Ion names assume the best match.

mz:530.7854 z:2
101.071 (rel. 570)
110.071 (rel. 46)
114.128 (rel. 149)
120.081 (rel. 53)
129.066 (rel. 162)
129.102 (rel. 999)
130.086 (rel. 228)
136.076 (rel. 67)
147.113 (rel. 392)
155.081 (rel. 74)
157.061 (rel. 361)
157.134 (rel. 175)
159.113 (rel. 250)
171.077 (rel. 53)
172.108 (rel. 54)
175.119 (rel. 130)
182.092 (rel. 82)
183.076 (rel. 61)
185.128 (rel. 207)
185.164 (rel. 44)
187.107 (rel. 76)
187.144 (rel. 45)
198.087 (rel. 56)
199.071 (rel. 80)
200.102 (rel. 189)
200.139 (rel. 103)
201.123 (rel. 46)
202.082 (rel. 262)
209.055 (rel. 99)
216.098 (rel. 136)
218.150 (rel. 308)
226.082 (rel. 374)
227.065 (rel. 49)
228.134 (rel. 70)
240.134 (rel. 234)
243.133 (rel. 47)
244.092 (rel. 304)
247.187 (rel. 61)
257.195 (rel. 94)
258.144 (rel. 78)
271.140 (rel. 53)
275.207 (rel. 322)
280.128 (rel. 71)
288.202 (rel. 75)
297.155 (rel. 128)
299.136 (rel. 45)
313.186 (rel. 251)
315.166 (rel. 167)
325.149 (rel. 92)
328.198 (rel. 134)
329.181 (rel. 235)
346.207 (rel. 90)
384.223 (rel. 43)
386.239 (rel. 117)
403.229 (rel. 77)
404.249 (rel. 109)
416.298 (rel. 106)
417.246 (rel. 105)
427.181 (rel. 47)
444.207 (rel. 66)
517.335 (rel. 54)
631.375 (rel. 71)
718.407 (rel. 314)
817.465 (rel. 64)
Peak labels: 101.07 [imm(Q)]; 129.07 [a1]; 129.10 [y1-H2O]; 130.09 [y1-NH3]; 147.11 [y1]; 157.06 [b1]; 216.10 [a2]; 226.08 [b2-H2O]; 227.07 [b2-NH3]; 244.09 [b2]; 257.20 [y2-H2O]; 275.21 [y2]; 315.17 [a3]; 325.15 [b3-H2O]; 386.24 [y3-H2O]; 404.25 [y3]; 444.21 [int(SNLE)]; 517.34 [y4]; 631.38 [y5]; 718.41 [y6]
Ranked matches:
* (+27.99)-QSVSNLEKK | 0.65
* QS(+27.99)VSNLEKK | 0.20
Protein match: Myosin-9 (Myh9, Q8VDD5); Species: Mus musculus; Neutral mass: 1059.556 Da

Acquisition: Organism: Mus musculus. The enzyme used for digestion was trypsin. Acquired on Q Exactive HF with HCD.